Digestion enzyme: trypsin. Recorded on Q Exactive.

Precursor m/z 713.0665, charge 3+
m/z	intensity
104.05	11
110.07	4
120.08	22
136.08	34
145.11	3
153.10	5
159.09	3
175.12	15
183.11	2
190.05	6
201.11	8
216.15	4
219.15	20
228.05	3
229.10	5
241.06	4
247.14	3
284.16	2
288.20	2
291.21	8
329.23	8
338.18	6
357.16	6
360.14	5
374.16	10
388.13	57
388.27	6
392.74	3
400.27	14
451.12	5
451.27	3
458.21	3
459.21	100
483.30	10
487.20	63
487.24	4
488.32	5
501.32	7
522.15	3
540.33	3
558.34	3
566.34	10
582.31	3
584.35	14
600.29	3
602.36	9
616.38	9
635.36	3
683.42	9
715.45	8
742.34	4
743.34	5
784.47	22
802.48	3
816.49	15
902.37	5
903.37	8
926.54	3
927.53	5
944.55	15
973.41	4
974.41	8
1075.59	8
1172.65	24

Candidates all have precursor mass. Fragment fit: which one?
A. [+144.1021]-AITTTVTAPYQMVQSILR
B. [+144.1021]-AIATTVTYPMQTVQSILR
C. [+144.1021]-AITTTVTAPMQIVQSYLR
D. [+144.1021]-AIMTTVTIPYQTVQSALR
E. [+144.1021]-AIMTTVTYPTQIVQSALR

Answer: B ([+144.1021]-AIATTVTYPMQTVQSILR). Looking at matched b and y ions, we get 7 for A, 15 for B, 5 for C, 4 for D and 4 for E.

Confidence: 0.99
Annotated peaks:
| m/z | ion |
|---|---|
| 104.05 | immonium M |
| 136.08 | immonium Y |
| 145.11 | tag ion |
| 175.12 | y1 |
| 216.15 | b1 |
| 288.20 | y2 |
| 329.23 | b2 |
| 357.16 | PMQ internal |
| 400.27 | b3 |
| 458.21 | PMQT internal |
| 483.30 | b4-H2O |
| 488.32 | y4 |
| 501.32 | b4 |
| 584.35 | b5-H2O |
| 602.36 | b5 |
| 616.38 | y5 |
| 683.42 | b6-H2O |
| 715.45 | y6 |
| 784.47 | b7-H2O |
| 802.48 | b7 |
| 816.49 | y7 |
| 926.54 | y8-H2O |
| 927.53 | y8-NH3 |
| 944.55 | y8 |
| 1075.59 | y9 |
| 1172.65 | y10 |